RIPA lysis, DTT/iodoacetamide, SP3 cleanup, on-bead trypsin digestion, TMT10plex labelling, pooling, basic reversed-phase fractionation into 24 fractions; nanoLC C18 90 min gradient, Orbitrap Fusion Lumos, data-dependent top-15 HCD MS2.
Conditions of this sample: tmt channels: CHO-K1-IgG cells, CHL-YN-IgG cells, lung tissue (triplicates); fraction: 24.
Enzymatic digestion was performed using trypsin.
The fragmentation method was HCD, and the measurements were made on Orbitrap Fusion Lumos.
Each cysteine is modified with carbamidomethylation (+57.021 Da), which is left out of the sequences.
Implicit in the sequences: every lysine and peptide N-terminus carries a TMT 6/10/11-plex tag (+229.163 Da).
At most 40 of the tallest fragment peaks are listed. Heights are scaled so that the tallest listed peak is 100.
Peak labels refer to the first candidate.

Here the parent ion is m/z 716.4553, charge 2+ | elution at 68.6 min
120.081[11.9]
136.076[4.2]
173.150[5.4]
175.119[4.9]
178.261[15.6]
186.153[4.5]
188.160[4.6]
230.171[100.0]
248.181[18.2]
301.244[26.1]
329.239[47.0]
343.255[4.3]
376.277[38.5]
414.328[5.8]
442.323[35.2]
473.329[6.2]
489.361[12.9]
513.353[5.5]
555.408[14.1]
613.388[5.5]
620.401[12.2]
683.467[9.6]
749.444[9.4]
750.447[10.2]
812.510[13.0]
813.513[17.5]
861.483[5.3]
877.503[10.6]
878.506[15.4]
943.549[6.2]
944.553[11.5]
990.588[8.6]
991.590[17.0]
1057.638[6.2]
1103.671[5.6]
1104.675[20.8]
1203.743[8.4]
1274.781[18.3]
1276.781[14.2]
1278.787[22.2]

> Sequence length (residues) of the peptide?
8 amino acid residues.

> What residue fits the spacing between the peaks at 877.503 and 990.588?
The spacing of 113.085 matches leucine or isoleucine (L/I), whose residue mass is 113.084.

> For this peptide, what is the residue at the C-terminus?
Lysine (K).

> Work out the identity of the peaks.
intact tag 230.171
b1 329.239
y1 376.277
b2 442.323
a1 301.244
b3 555.408
b5 812.510
y2 489.361
y3 620.401
y5 877.503
b4 683.467
y4 749.444
y6 990.588
b6 943.549
a2 414.328
y7 1103.671

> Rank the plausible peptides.
1) VIIQEMLK (0.99)

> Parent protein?
Replication factor C subunit 3 (Rfc3, A0A061I1V0), residues 106 to 113 (shared; other genes: 2).

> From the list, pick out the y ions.
y1, y2, y3, y4, y5, y6 and y7.